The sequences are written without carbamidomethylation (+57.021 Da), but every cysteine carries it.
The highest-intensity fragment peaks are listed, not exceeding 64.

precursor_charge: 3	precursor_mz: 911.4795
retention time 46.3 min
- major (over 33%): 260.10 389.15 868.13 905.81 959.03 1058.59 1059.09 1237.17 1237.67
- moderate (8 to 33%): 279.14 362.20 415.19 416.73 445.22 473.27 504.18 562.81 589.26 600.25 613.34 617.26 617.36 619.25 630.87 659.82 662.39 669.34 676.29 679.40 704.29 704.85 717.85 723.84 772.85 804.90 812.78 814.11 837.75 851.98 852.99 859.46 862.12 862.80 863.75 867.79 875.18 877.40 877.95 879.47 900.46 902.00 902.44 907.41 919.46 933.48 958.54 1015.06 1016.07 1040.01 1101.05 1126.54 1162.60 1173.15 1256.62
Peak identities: 260.10 = b2, 389.15 = b3, 416.73 = y7(2+), 473.27 = y8(2+), 504.18 = b4, 617.26 = b5, 676.29 = a6, 704.29 = b6, 851.98 = y15(2+), 905.81 = p-NH3(3+), 958.54 = y17(2+), 1058.59 = y19(2+), 1059.09 = y19(2+) M+1, 1237.17 = y22(2+), 1237.67 = y22(2+) M+1
First choice: MQEDISLNVANAFLQILSNKENLK (0.90)
Mods: none | Monoisotopic mass: 2731.4215 Da | Share of listed intensity explained: 38% | Bond coverage: 9 of 23 | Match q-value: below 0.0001 | Neutral mass: 2731.417 Da | Residues the ladder does not order: M1-Q2, N8-V9, A10-I16, S18-K24

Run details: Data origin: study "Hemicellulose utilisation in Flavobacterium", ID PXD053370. Species of origin: Flavobacterium sp. F52. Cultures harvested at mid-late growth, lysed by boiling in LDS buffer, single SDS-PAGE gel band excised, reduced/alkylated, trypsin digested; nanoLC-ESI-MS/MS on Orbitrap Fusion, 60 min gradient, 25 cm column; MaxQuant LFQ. Digestion was done with trypsin. Measurements were performed with Orbitrap Fusion as the instrument.